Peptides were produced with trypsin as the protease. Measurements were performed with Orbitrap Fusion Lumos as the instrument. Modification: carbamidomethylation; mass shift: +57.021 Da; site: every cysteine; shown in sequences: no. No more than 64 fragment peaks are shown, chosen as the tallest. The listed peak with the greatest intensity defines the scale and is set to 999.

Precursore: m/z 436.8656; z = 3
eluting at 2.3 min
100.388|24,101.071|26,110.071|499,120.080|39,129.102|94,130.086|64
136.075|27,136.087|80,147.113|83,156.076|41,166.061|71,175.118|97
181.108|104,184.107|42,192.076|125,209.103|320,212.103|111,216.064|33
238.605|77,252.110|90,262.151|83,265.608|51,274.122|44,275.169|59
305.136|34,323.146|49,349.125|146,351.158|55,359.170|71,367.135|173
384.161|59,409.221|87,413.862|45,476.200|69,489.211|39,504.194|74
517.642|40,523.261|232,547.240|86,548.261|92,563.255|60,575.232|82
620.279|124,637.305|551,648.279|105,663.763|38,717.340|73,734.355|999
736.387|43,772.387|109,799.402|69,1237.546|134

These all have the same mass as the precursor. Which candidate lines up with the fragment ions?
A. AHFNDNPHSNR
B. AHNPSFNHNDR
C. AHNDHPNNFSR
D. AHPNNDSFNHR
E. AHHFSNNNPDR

Candidate C, AHNDHPNNFSR.

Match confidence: very high
Matched peaks:
110.071	H immonium
120.080	F immonium
175.118	y1
181.108	a2
184.107	int. PN-CO
209.103	b2
212.103	int. PN
252.110	int. HN
262.151	y2
305.136	b3-H2O
323.146	b3
359.170	y6-NH3^2+
367.135	int. HND
409.221	y3
504.194	int. HNDH
523.261	y4
547.240	a5
575.232	b5
620.279	y5-NH3
637.305	y5
734.355	y6
1237.546	y10